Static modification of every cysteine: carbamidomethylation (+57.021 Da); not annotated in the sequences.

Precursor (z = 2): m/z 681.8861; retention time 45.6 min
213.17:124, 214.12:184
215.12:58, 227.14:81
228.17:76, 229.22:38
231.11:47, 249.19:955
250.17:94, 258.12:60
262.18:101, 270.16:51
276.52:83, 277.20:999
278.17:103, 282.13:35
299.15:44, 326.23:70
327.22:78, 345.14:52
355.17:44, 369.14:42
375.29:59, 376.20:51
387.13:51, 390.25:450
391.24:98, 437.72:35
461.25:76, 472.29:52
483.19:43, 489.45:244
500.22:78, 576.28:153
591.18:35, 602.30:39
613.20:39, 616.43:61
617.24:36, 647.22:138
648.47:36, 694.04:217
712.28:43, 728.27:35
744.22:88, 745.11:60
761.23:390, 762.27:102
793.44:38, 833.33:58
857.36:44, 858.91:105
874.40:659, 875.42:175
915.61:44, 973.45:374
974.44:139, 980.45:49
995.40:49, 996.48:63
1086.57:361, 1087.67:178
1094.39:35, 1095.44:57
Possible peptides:
#1 YLLVINASNIDK [0.99]
Formula: C62H103N15O19 | Calculated mass: 1361.7555 Da | Precursor error: +1.6 ppm | Explained intensity: 68% | Organism: Bacillus subtilis | Neutral mass: 1361.758 Da | Residues the ladder does not order: Y1-L2, S8-N9, D11-K12
Assignments: 249.19 is a2; 262.18 is y2; 277.20 is b2; 375.29 is y3; 390.25 is b3; 391.24 is b3 iso1; 461.25 is a4; 489.45 is b4 or y4; 576.28 is y5; 602.30 is b5; 647.22 is y6; 744.22 is y7-NH3; 761.23 is y7; 762.27 is y7 iso1; 874.40 is y8; 875.42 is y8 iso1; 973.45 is y9; 974.44 is y9 iso1; 1086.57 is y10; 1087.67 is y10 iso1

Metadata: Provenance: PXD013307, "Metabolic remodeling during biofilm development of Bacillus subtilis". The sample derives from Bacillus subtilis subsp. subtilis NCIB 3610 = ATCC 6051 = DSM 10. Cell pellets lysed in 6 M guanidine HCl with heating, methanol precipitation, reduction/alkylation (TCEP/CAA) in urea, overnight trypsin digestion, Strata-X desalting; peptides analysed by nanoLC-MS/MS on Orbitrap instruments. Recorded for this sample: strain: NCIB 3610; material: pellicle biofilm cells; time: 28 h. The proteins were cleaved with trypsin. The data were collected using HCD fragmentation. The fragment scans are low resolution (about ±0.5 m/z).